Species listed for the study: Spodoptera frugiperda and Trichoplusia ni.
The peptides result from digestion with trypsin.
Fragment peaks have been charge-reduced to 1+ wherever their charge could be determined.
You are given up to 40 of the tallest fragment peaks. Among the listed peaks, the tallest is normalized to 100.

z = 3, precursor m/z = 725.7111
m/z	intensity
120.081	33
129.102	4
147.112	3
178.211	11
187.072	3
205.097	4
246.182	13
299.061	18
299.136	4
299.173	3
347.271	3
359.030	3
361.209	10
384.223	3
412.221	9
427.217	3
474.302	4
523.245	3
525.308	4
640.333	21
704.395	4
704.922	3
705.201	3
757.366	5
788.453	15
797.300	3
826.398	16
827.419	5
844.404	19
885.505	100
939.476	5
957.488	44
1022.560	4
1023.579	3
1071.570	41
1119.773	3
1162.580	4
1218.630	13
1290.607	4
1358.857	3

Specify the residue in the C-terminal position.
K = lysine.

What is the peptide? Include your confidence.
KSPETVDSIFGEPSNLIDVK, probability 99%

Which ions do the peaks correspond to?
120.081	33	F immonium
129.102	4	y1-18
147.112	3	y1
178.211	11	?
187.072	3	internal GE
205.097	4	internal FG
246.182	13	y2
299.061	18	?
299.136	4	internal PSN
299.173	3	?
347.271	3	?
359.030	3	?
361.209	10	y3
384.223	3	?
412.221	9	internal PSNL
427.217	3	internal PETV
474.302	4	?
523.245	3	?
525.308	4	?
640.333	21	internal PSNLID
704.395	4	?
704.922	3	?
705.201	3	?
757.366	5	b7
788.453	15	y7
797.300	3	?
826.398	16	b8-18
827.419	5	?
844.404	19	b8
885.505	100	y8
939.476	5	b9-18
957.488	44	b9
1022.560	4	?
1023.579	3	?
1071.570	41	y10
1119.773	3	?
1162.580	4	?
1218.630	13	y11
1290.607	4	?
1358.857	3	?

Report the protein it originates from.
AT-rich interactive domain-containing protein 4A isoform X2 (LOC113504862, A0A7E5WQX1, Trichoplusia ni), residues 1308 to 1327.

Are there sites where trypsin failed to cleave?
n = 1; after K1.

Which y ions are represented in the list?
y1, y2, y3, y7, y8, y10 and y11.

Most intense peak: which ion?
Ion y8 is the peak at m/z 885.505: the last 8 residues (PSNLIDVK), charge 1+.